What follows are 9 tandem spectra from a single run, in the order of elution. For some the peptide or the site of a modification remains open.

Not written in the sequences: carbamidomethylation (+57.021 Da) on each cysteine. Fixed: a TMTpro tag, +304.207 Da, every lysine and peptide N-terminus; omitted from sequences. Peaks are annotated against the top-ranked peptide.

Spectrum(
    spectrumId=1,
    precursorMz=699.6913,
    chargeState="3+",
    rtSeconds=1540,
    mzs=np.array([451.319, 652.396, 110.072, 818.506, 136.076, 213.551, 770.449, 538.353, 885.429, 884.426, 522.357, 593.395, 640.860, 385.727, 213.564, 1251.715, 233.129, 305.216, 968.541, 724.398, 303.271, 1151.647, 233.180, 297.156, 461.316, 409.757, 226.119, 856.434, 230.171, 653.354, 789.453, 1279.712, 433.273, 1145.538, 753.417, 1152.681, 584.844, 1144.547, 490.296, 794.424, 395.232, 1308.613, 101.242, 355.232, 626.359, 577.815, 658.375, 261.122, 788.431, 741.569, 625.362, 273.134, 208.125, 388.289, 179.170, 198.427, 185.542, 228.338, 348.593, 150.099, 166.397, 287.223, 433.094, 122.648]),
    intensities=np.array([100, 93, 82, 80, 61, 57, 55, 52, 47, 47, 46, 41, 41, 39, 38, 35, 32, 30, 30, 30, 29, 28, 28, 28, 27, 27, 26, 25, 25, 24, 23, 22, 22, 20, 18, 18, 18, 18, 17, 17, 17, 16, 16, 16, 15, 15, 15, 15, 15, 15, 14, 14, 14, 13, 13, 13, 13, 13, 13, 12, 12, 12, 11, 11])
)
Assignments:
- y1 +K, 451.319
- y2 +S, 538.353
- y3 +N, 652.396
- y4 +H, 789.453
- y4^2, 395.232
- b1 +Q, 433.273
- b2 +G, 490.296
- b3 +Y, 653.354
- b4 +A, 724.398
- b5 +C, 884.426
- b7 +PY, 1144.547
- a3, 625.362
- a5, 856.434
- H immonium, 110.072
- Y immonium, 136.076
- cleaved tag, 305.216
- a3 isotope, 626.359
- b5 isotope, 885.429
Call: QGYACPYYHNSK at M+1 (almost certain, 99%)
Calculated mass: 2095.0442 Da; Cleavages seen: 10 of 11; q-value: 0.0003; Protein: RING finger protein unkempt homolog (UNK, Q9C0B0); Location: 230-241

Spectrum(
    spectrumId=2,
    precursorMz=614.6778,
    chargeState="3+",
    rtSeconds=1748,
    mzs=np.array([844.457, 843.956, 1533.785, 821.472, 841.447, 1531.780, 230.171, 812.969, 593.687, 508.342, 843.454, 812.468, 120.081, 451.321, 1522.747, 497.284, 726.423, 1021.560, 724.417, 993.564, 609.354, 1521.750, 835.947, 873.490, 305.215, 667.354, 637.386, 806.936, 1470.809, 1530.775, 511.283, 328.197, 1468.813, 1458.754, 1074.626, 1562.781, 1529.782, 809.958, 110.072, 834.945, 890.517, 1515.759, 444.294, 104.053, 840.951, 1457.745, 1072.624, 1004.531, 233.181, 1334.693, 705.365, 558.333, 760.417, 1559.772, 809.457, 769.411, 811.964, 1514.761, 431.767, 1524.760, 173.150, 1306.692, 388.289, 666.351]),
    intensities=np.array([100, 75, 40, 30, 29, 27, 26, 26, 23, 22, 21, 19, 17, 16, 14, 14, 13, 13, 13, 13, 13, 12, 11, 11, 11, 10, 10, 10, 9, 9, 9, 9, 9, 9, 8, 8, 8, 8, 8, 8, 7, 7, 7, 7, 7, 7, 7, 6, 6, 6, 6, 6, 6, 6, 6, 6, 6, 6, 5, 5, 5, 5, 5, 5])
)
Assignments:
- y1 +K, 451.321
- y2 +G, 508.342
- y3 +E, 637.386
- y4 +S, 724.417
- y5 +P, 821.472
- b5, 890.517
- b6 +M, 1021.560
- b6^2, 511.283
- b9 +PSE, 1334.693
- b2-NH3, 558.333
- b3-NH3^2, 328.197
- b4-NH3, 726.423
- b5-NH3, 873.490
- b6-NH3, 1004.531
- a6, 993.564
- a9, 1306.692
- M immonium, 104.053
- F immonium, 120.081
- cleaved tag, 305.215
Call: NRPAFMPSEGK (almost certain, 99%)
Calculated mass: 1841.0115 Da; Cleavages seen: 6 of 10; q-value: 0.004

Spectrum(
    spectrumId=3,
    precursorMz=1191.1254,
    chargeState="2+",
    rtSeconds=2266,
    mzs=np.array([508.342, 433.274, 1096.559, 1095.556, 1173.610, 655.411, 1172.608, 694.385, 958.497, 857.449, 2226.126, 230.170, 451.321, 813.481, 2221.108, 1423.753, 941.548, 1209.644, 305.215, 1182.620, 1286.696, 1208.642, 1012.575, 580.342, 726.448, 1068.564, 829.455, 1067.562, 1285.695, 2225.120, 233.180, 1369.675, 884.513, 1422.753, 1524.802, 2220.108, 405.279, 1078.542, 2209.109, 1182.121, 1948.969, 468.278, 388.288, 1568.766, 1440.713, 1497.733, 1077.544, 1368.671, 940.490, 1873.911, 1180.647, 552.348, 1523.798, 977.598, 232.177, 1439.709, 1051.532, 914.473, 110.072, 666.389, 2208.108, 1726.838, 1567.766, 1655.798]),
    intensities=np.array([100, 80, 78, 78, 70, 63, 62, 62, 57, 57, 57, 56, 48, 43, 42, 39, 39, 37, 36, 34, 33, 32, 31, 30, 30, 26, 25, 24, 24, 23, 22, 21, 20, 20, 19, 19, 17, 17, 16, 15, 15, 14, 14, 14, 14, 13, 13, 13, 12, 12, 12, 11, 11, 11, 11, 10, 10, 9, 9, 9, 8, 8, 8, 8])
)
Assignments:
- y1 +K, 451.321
- y2 +G, 508.342
- y3 +F, 655.411
- y4 +A, 726.448
- y5 +S, 813.481
- y6 +A, 884.513
- y7 +G, 941.548
- y8 +A, 1012.575
- y9 +C, 1172.608
- y10 +I, 1285.695
- y11 +H, 1422.753
- y12 +T, 1523.798
- b1 +Q, 433.274
- b2 +F, 580.342
- b3 +N, 694.385
- b4 +Y, 857.449
- b5 +T, 958.497
- b6 +H, 1095.556
- b7 +I, 1208.642
- b8 +C, 1368.671
- b9 +A, 1439.709
- b11 +GA, 1567.766
- b5-H2O, 940.490
- b6-H2O, 1077.544
- a1, 405.279
- a2, 552.348
- a3, 666.389
- a4, 829.455
- a6, 1067.562
- a7, 1180.647
- H immonium, 110.072
- cleaved tag, 305.215
- a6 isotope, 1068.564
- b6-H2O isotope, 1078.542
- b6 isotope, 1096.559
- y9 isotope, 1173.610
- b7 isotope, 1209.644
- y10 isotope, 1286.696
- b8 isotope, 1369.675
- y11 isotope, 1423.753
- b9 isotope, 1440.713
- y12 isotope, 1524.802
- b11 isotope, 1568.766
Call: QFNYTHICAGASAFGK at M+1 (almost certain, 99%)
Calculated mass: 2379.2291 Da; Cleavages seen: 15 of 15; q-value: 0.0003; Protein: Electron transfer flavoprotein subunit alpha, mitochondrial (ETFA, P13804); Location: 102-117

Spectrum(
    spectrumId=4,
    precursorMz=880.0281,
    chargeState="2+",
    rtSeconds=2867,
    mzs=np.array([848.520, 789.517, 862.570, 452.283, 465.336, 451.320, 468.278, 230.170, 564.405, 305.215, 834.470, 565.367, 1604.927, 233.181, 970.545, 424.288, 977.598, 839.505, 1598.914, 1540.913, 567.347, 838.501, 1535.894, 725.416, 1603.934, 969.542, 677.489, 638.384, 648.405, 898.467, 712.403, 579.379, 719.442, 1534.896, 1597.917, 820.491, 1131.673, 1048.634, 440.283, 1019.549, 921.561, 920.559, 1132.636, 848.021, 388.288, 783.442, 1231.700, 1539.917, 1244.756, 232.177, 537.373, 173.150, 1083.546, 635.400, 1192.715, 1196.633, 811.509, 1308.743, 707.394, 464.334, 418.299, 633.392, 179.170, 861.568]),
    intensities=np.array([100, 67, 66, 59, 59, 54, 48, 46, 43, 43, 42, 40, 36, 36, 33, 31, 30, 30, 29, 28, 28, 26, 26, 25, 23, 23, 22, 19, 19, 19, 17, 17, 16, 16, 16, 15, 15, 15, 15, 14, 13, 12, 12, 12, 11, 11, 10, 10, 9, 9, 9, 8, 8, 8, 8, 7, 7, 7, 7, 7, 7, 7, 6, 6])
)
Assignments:
- y1 +K, 451.320
- y2 +Q, 579.379
- y4 +PL, 789.517
- y5 +M, 920.559
- b1 +Y, 468.278
- b2 +V, 567.347
- b3 +A, 638.384
- b4 +S, 725.416
- b5 +L, 838.501
- b6 +M, 969.542
- b5-H2O, 820.491
- a1, 440.283
- cleaved tag, 305.215
- b5 isotope, 839.505
- y5 isotope, 921.561
- b6 isotope, 970.545
Call: YVASLMPLQK at M+1 (almost certain, 99%)
Calculated mass: 1757.0407 Da; Cleavages seen: 8 of 9; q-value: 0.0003; Protein: Protein DENND6A (DENND6A, Q8IWF6); Location: 454-463

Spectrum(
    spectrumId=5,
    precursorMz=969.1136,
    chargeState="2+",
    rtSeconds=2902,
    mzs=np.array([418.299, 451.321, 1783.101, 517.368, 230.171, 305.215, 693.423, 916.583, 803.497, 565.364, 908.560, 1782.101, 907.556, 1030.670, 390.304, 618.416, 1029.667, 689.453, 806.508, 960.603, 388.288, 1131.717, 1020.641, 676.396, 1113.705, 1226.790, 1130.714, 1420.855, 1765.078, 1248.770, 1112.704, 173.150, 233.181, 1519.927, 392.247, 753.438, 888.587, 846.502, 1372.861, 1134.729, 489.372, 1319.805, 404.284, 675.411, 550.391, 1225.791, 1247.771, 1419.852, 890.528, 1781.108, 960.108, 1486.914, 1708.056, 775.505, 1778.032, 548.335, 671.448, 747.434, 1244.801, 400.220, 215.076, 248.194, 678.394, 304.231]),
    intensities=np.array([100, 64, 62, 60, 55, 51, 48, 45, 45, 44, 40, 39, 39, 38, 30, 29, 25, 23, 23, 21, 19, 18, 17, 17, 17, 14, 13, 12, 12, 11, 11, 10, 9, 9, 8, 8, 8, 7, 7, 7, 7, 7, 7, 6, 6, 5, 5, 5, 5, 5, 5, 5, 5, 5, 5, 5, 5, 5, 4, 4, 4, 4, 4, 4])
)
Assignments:
- y1 +K, 451.321
- y2 +N, 565.364
- y3 +Q, 693.423
- y4 +I, 806.508
- y5 +T, 907.556
- y6 +I, 1020.641
- y8 +NL, 1247.771
- y10 +TA, 1419.852
- b1 +L, 418.299
- b2 +V, 517.368
- b3 +T, 618.416
- b4 +A, 689.453
- b5 +N, 803.497
- b6 +L, 916.583
- b7 +I, 1029.667
- b8 +T, 1130.714
- y2-NH3, 548.335
- y3-H2O, 675.411
- y3-NH3, 676.396
- y5-NH3, 890.528
- b4-H2O, 671.448
- b8-H2O, 1112.704
- b9-H2O, 1225.791
- a1, 390.304
- a2, 489.372
- a5, 775.505
- a6, 888.587
- int(TANL), 400.220
- cleaved tag, 305.215
- y5 isotope, 908.560
- b7 isotope, 1030.670
- b8-H2O isotope, 1113.705
- b8 isotope, 1131.717
- b9-H2O isotope, 1226.790
- y8 isotope, 1248.770
- y10 isotope, 1420.855
Call: LVTANLITIQNK at M+1 (almost certain, 99%)
Calculated mass: 1935.2014 Da; Cleavages seen: 11 of 11; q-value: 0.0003; Protein: Arsenite methyltransferase (AS3MT, Q9HBK9); Location: 230-241

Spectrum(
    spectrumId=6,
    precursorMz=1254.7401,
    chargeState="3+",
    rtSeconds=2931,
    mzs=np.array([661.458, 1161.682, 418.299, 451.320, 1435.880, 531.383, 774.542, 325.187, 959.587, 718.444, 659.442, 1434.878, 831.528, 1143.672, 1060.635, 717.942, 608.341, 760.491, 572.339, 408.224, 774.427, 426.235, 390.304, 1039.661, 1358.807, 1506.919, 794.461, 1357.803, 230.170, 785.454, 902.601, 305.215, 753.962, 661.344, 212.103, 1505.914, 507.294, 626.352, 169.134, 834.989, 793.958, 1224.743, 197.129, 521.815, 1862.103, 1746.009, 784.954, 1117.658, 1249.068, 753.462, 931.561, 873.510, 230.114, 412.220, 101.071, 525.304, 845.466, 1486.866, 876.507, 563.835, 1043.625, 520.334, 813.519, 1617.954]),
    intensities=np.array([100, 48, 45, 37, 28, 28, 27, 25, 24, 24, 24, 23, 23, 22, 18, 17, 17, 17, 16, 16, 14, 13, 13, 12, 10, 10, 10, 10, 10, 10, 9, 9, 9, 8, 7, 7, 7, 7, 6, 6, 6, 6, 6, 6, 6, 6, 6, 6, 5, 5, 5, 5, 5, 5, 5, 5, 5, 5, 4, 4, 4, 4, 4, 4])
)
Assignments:
- y1 +K, 451.320
- y3 +PI, 661.458
- y4 +L, 774.542
- y5 +Q, 902.601
- y6 +H, 1039.661
- y6^2, 520.334
- y8 +GQ, 1224.743
- y10 +PL, 1434.878
- y10^2, 717.942
- y11 +A, 1505.914
- y11^2, 753.462
- b1 +I, 418.299
- b2 +I, 531.383
- b3 +Q, 659.442
- b4 +T, 760.491
- b5 +A, 831.528
- b6 +Q, 959.587
- b7 +T, 1060.635
- b8 +T, 1161.682
- b10 +PV, 1357.803
- b5-H2O, 813.519
- b8-H2O, 1143.672
- a1, 390.304
- int(PV-CO), 169.134
- int(PV), 197.129
- int(QT-H2O), 212.103
- int(QT), 230.114
- int(PVQ), 325.187
- int(TPVQ), 426.235
- int(PVQTV), 525.304
- int(PVQTVT), 626.352
- int(PLGQHQ), 661.344
- Q immonium, 101.071
- cleaved tag, 305.215
- y10^2 isotope, 718.444
- y11^2 isotope, 753.962
- b10 isotope, 1358.807
- y10 isotope, 1435.880
- y11 isotope, 1506.919
Call: IIQTAQTTPVQTVTIVQQAPLGQHQLPIK at M+2 (more likely than not, 75%) / IIQTAQTTPVQTVTIVQQ[+0.9840]APLGQHQLPIK at M+1 (less likely, 15%) / IIQTAQTTPVQTVTIVQ[+0.9840]QAPLGQHQLPIK at M+1 (less likely, 5%)
Protein: Forkhead box protein K2 (FOXK2, Q01167); Location: 545-573

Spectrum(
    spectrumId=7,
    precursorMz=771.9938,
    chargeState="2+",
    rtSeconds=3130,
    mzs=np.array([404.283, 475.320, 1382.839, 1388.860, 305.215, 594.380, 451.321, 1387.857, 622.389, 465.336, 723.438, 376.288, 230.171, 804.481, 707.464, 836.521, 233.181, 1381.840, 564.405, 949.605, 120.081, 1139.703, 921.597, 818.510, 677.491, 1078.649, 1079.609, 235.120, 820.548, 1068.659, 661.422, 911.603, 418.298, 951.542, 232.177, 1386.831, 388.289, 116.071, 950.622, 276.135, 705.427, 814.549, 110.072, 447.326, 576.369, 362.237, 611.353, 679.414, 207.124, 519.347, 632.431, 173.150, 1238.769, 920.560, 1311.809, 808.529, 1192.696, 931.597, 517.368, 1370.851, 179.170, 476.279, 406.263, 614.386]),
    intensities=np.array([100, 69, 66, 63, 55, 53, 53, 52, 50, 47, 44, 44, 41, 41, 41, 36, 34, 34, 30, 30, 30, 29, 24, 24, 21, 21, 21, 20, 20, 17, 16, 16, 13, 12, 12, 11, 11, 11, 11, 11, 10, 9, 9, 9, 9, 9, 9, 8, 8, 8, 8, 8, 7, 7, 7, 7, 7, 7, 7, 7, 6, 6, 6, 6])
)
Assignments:
- y1 +K, 451.321
- y2 +E[+14.0157], 594.380
- y3 +L, 707.464
- y4 +L, 820.548
- y5 +T, 921.597
- y6 +F, 1068.659
- y7 +A, 1139.703
- b1 +V, 404.283
- b2 +A, 475.320
- b3 +F, 622.389
- b4 +T, 723.438
- b5 +L, 836.521
- b6 +L, 949.605
- y2-H2O, 576.369
- b4-H2O, 705.427
- b5-H2O, 818.510
- b6-H2O, 931.597
- a1, 376.288
- a2, 447.326
- a5, 808.529
- F immonium, 120.081
- cleaved tag, 305.215
Call: VAFTLLE[+14.0157]K (highly likely, 90%)
Calculated mass: 1541.9678 Da; Cleavages seen: 7 of 7; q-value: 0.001; Protein: Synaptobrevin homolog YKT6 (YKT6, O15498); Location: 89-96

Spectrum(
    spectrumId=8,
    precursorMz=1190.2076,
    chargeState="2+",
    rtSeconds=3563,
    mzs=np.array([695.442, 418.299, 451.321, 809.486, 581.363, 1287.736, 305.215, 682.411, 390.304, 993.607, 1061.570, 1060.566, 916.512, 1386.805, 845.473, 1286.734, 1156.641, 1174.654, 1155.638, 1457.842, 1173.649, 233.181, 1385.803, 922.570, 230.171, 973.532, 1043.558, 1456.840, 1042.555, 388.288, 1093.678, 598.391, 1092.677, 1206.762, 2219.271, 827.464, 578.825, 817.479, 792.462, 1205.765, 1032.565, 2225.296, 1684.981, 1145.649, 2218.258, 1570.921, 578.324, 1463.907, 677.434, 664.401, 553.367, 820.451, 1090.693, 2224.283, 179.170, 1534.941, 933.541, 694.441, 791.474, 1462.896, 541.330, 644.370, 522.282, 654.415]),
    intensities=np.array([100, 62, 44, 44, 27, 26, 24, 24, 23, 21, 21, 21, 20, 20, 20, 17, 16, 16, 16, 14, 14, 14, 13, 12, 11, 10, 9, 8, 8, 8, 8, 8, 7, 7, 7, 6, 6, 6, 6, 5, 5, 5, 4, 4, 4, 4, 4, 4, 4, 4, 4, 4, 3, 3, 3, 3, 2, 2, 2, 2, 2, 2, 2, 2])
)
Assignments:
- y1 +K, 451.321
- y2 +F, 598.391
- y3 +P, 695.442
- y4 +N, 809.486
- y5 +I, 922.570
- y6 +A, 993.607
- y7 +V, 1092.677
- y8 +L, 1205.765
- y11 +GSI, 1462.896
- b1 +I, 418.299
- b2 +Y, 581.363
- b3 +T, 682.411
- b4 +Y, 845.473
- b5 +A, 916.512
- b6 +G, 973.532
- b7 +S, 1060.566
- b8 +I, 1173.649
- b9 +L, 1286.734
- b10 +V, 1385.803
- b11 +A, 1456.840
- y3-H2O, 677.434
- y4-H2O, 791.474
- y4-NH3, 792.462
- y10-H2O^2, 694.441
- b3-H2O, 664.401
- b4-H2O, 827.464
- b7-H2O, 1042.555
- b8-H2O, 1155.638
- a1, 390.304
- a2, 553.367
- a3, 654.415
- a4, 817.479
- a7, 1032.565
- a8, 1145.649
- cleaved tag, 305.215
- b7-H2O isotope, 1043.558
- b7 isotope, 1061.570
- y7 isotope, 1093.678
- b8-H2O isotope, 1156.641
- b8 isotope, 1174.654
- y8 isotope, 1206.762
- b9 isotope, 1287.736
- b10 isotope, 1386.805
- b11 isotope, 1457.842
- y11 isotope, 1463.907
Call: IYTYAGSILVAINPFK at M+1 (almost certain, 99%)
Calculated mass: 2377.3906 Da; Cleavages seen: 15 of 15; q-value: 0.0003; Protein: Unconventional myosin-IXb (MYO9B, Q13459); Location: 175-190

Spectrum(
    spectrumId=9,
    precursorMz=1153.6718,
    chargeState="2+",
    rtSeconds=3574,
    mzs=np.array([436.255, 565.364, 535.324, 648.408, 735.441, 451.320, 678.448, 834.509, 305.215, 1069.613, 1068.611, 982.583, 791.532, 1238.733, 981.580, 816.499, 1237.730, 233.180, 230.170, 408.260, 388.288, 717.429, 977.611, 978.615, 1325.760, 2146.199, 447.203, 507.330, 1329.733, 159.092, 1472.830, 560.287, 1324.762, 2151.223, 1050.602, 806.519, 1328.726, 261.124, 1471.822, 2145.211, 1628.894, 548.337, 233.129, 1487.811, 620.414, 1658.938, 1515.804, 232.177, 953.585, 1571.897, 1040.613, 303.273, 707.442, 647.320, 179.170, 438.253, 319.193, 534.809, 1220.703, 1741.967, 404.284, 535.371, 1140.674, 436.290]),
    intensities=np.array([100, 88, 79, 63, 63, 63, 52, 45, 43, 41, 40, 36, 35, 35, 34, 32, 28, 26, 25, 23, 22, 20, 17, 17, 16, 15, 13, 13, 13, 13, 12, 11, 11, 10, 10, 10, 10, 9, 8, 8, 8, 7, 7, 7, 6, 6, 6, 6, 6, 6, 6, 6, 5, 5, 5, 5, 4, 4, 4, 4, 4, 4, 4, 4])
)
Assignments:
- y1 +K, 451.320
- y2 +N, 565.364
- y3 +I, 678.448
- y4 +L, 791.532
- y5 +W, 977.611
- y6 +Y, 1140.674
- y7 +P, 1237.730
- y8 +S, 1324.762
- y9 +F, 1471.822
- b1 +M, 436.255
- b2 +V, 535.324
- b3 +L, 648.408
- b4 +S, 735.441
- b5 +V, 834.509
- b6 +F, 981.580
- b7 +S, 1068.611
- b9 +PY, 1328.726
- y2-NH3, 548.337
- y7-NH3, 1220.703
- b4-H2O, 717.429
- b5-H2O, 816.499
- b7-H2O, 1050.602
- a1, 408.260
- a2, 507.330
- a3, 620.414
- a4, 707.442
- a5, 806.519
- a6, 953.585
- a7, 1040.613
- int(PY-CO), 233.129
- int(PY), 261.124
- int(PYW), 447.203
- int(PYWL), 560.287
- W immonium, 159.092
- cleaved tag, 305.215
- y5 isotope, 978.615
- b6 isotope, 982.583
- b7 isotope, 1069.613
- y7 isotope, 1238.733
- y8 isotope, 1325.760
- b9 isotope, 1329.733
- y9 isotope, 1472.830
Call: MVLSVFSPYWLINK at M+1 (almost certain, 99%)
Calculated mass: 2304.3201 Da; Cleavages seen: 13 of 13; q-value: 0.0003; Protein: Intermembrane lipid transfer protein VPS13C (VPS13C, Q709C8); Location: 2764-2777

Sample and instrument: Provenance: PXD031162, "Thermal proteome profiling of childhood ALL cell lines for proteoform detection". Sample organism: Homo sapiens. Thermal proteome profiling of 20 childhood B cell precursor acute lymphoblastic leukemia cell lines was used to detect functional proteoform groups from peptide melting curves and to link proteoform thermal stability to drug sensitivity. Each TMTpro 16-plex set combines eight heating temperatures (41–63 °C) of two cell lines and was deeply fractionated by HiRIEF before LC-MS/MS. Cells heated 3 min at 8 temperatures (41–63 °C), freeze-thaw lysis, soluble fraction digested with Lys-C/trypsin, TMTpro 16-plex labeled (two cell lines per set), HiRIEF fractionation (pI 3-10), nanoLC C18 on Q Exactive HF, DDA top5 HCD. Conditions of this sample: material: cells; health: childhood B cell precursor acute lymphoblastic leukemia; extract: soluble protein after heat treatment; fraction: 56. The protease here was trypsin. The fragmentation method was HCD, and the measurements were made on Q Exactive HF.